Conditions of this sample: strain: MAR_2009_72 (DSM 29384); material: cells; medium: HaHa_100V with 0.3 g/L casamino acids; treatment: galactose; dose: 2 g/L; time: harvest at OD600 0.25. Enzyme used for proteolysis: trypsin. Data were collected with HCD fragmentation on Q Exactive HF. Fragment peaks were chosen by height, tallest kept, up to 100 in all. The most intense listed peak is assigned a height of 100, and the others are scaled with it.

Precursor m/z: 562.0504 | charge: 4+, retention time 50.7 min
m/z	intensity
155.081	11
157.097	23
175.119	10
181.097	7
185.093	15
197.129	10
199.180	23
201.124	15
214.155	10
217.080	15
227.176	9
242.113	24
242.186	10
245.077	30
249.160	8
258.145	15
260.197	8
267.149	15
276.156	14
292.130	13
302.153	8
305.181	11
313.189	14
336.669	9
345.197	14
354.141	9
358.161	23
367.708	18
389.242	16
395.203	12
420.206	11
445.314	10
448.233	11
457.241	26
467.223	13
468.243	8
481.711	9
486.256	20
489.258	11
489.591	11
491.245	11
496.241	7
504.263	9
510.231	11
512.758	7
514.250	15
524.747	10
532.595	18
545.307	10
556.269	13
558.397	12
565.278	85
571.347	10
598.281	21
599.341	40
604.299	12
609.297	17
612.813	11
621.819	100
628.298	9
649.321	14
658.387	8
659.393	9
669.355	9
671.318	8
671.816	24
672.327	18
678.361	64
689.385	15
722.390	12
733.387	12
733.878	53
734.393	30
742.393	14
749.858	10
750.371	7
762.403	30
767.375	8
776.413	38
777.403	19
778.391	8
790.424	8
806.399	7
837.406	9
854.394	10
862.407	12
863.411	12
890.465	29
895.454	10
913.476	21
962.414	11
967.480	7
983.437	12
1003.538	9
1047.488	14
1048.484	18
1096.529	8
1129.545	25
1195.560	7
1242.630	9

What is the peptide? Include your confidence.
LKDELYQIISEHSGKDIEK 0.99

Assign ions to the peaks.
276.156 is y2+ | 389.242 is y3+ | 504.263 is y4+ | 689.385 is y6+ | 345.197 is y6++ | 776.413 is y7+ | 913.476 is y8+ | 457.241 is y8++ | 1129.545 is y10+ | 565.278 is y10++ | 1242.630 is y11+ | 621.819 is y11++ | 678.361 is y12++ | 742.393 is y13++ | 242.186 is b2+ | 486.256 is b4+ | 599.341 is b5+ | 762.403 is b6+ | 890.465 is b7+ | 1003.538 is b8+ | 258.145 is y2-H2O+ | 895.454 is y8-H2O+ | 448.233 is y8-H2O++ | 512.758 is y9-H2O++ | 556.269 is y10-H2O++ | 612.813 is y11-H2O++ | 669.355 is y12-H2O++ | 733.387 is y13-H2O++ | 733.878 is y13-NH3++ | 468.243 is b4-H2O+ | 571.347 is a5+ | 199.180 is int II-CO | 201.124 is int IS | 217.080 is int SE | 227.176 is int II | 245.077 is int DE | 292.130 is int YQ | 354.141 is int SEH | 358.161 is int DEL | 467.223 is int ISEH

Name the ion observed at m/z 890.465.
That's b7+ at m/z 890.465, in other words the first 7 residues (LKDELYQ), charge 1+.

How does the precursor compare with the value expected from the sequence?
The mass error is +3.9 ppm, as the calculated m/z is 562.0482.

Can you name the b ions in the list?
b2, b4, b5, b6, b7 and b8.

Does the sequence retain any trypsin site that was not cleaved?
No cut occurred after K2 and K15, so the count is 2.